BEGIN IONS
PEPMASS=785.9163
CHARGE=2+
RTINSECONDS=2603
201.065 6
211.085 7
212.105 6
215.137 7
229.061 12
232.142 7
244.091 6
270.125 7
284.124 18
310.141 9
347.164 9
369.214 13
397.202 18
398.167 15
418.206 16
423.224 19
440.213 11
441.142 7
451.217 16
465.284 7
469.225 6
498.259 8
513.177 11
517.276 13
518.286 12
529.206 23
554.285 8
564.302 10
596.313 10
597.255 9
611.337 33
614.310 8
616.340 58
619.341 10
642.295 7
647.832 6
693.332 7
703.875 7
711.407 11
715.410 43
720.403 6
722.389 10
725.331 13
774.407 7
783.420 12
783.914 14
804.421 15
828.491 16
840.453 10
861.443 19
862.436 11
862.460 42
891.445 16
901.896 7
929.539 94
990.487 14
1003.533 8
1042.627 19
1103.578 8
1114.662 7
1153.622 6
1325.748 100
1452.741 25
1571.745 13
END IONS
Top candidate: MNPDAITLVVVADGR
Confidence: 99%
Mods: none; Molecular formula: C67H115N19O22S; Error: -0.3 ppm; Cleavages seen: 11 of 14; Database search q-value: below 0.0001; Measured neutral mass: 1569.818 Da
Annotation: int(IT) (215.14), b2-17 (229.06), y2 (232.14), int(ADG) (244.09), int(PDA) (284.12), y3 (347.16), int(NPDA) (398.17), y4 (418.21), b4-17 (441.14), int(PDAIT) (498.26), y5 (517.28), b5 (529.21), int(PDAITL) (611.34), y6 (616.34), b6 (642.30), y7 (715.41), y14^2 (720.40), b7-18 (725.33), y8 (828.49), y9 (929.54), y10 (1042.63), b11 (1153.62), y13 (1325.75)

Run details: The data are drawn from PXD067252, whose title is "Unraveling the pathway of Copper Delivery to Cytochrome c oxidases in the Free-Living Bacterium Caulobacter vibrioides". The sample material stems from Caulobacter vibrioides NA1000. Digestion was done with trypsin. Which instrument? timsTOF Pro.